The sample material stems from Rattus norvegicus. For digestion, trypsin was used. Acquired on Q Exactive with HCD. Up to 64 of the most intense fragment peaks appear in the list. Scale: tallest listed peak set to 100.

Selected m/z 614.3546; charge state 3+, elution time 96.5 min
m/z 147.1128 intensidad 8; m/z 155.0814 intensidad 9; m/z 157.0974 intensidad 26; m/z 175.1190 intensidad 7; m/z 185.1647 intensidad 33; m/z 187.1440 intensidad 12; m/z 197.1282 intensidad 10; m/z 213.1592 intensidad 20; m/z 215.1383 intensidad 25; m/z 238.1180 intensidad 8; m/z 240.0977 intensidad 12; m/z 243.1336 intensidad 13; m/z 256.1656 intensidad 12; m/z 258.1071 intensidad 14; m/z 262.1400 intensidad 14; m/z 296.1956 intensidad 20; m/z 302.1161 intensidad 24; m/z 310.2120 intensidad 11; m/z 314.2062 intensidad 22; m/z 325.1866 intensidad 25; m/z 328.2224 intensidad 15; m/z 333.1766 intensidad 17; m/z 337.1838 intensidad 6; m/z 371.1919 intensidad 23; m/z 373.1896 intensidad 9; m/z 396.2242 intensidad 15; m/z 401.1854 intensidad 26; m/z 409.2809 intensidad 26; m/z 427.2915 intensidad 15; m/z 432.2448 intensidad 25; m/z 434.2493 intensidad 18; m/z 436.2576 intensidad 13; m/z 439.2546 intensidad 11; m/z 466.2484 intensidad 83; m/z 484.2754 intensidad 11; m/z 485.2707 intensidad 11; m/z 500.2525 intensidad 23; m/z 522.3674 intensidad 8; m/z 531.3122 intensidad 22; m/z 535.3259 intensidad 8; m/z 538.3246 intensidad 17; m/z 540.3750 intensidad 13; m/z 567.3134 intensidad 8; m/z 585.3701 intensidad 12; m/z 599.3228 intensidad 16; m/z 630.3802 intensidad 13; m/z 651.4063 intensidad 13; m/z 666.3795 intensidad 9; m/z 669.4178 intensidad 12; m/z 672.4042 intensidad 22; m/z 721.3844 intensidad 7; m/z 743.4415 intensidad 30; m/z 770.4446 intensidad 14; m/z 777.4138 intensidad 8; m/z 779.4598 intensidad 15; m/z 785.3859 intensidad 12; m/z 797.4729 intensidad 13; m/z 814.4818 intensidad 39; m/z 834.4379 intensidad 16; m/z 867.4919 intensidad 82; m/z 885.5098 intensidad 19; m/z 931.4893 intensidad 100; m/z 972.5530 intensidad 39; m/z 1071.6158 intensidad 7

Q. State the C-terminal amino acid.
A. Lysine (K).

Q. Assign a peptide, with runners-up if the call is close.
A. VLTILEQIPGM(ox)VVVADK (0.99)

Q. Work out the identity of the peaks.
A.
  147.11 y1
  155.08 internal PG
  185.16 a2
  187.14 internal LT-28
  197.13 internal LT-18
  213.16 b2
  215.14 internal LT
  240.10 internal EQ-18
  243.13 internal LE
  258.11 internal EQ
  262.14 y2
  296.20 b3-18
  302.12 internal PGM(ox)
  310.21 internal LTI-18
  314.21 b3
  328.22 internal LTI
  333.18 y3
  371.19 internal LEQ
  396.22 internal QIPG
  401.19 internal PGM(ox)V
  409.28 b4-18
  427.29 b4
  432.24 y4
  434.25 y9-64(2+)
  466.25 y9(2+)
  484.28 internal ILEQ
  500.25 internal PGM(ox)VV
  522.37 b5-18
  531.31 y5
  540.38 b5
  599.32 internal PGM(ox)VVV
  630.38 y6
  651.41 b6-18
  669.42 b6
  770.44 y8-64
  777.41 y7
  779.46 b7-18
  797.47 b7
  834.44 y8
  867.49 y9-64
  931.49 y9